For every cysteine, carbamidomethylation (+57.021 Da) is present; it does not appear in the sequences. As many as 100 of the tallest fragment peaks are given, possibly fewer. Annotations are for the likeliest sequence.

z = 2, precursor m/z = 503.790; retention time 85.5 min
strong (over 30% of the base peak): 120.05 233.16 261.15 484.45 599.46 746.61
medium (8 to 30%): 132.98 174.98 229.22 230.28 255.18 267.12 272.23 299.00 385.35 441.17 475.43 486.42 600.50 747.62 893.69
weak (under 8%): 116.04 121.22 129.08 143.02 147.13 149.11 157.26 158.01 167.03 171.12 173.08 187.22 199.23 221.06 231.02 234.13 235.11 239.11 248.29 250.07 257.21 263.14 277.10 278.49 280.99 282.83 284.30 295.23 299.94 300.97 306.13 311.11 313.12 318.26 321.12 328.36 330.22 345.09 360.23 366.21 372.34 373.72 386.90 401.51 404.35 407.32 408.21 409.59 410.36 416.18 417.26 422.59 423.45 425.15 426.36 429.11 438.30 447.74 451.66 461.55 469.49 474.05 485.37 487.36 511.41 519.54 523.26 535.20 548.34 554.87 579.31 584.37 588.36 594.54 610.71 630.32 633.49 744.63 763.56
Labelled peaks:
- 174.98: y1 +R
- 272.23: y2 +P
- 385.35: y3 +I
- 484.45: y4 +V
- 599.46: y5 +D
- 746.61: y6 +F
- 893.69: y7 +F
- 261.15: b2 +LF
- 523.26: b4 +FD
- 255.18: y2-17
- 233.16: a2
- 120.05: imm F
- 485.37: y4 M+1
- 600.50: y5 M+1
- 747.62: y6 M+1
Peptide: LFFDVIPR (prob. 99%)
Mods: none; Elemental formula: C50H75N11O11; Share of listed intensity explained: 53%; Observed mass: 1005.565 Da; Residues the ladder does not order: none

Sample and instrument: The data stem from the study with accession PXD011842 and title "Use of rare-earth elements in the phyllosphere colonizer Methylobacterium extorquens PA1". Organism: Methylorubrum extorquens PA1. The sample: strain: PA1; material: bacterial cells. The protein sample was treated with trypsin for digestion. Instrument: Orbitrap Fusion (fragmentation by HCD). MS2 resolution: low (0.5 m/z tolerance).